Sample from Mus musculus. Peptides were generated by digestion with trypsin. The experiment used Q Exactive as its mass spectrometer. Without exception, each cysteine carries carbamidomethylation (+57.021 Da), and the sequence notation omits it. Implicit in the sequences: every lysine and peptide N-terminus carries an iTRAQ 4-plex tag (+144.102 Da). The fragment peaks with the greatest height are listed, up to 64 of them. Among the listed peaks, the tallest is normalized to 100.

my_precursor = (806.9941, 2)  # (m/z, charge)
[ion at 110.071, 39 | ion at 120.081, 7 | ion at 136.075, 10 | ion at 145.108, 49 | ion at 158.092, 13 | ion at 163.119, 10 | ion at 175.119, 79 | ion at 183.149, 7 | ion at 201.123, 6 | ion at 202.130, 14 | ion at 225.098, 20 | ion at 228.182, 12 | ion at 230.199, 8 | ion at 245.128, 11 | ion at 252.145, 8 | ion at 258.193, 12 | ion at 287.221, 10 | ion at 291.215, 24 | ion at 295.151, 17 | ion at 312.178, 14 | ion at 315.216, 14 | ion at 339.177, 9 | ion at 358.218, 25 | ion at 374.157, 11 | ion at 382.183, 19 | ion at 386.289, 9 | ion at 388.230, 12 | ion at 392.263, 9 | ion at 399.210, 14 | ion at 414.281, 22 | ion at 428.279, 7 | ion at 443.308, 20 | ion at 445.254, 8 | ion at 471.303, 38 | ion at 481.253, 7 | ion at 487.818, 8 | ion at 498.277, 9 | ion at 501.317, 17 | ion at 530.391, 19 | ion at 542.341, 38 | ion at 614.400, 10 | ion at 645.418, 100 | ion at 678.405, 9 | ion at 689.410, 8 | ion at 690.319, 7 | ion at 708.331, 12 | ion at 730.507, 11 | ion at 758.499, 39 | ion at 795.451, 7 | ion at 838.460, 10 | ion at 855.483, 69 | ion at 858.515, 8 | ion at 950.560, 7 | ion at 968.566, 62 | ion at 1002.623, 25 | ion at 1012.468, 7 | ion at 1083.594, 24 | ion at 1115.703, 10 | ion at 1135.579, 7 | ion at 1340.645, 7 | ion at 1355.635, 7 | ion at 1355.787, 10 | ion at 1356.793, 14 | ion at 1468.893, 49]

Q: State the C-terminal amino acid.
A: R = arginine.

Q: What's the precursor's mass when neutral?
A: M = (m/z − 1.00728) × 2 = 1611.974 Da.

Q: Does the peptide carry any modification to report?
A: Negative.

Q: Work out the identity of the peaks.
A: 645.418 [b3], 175.119 [y1], 855.483 [y7], 968.566 [y8], 145.108 [whole tag], 758.499 [b4], 110.071 [imm H], 1002.623 [b6], 1083.594 [y9], 225.098 [int SH], 530.391 [b2], 382.183 [y3-NH3], 501.317 [int KDL], 295.151 [y2-NH3], 312.178 [y2], 1356.793 [y10 iso1], 399.210 [y3], 158.092 [y1-NH3], 388.230 [int KD], 258.193 [b1], 730.507 [a4], 245.128 [int PF], 1355.787 [y10], 1115.703 [b7], 838.460 [y7-NH3], 678.405 [y10++], 498.277 [y4], 230.199 [a1], 120.081 [imm F], 950.560 [y8-H2O], 481.253 [y4-NH3], 428.279 [b5++]

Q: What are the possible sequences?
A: LKDLPFIVSHR
Est. probability: 0.99
Alternative assignments: none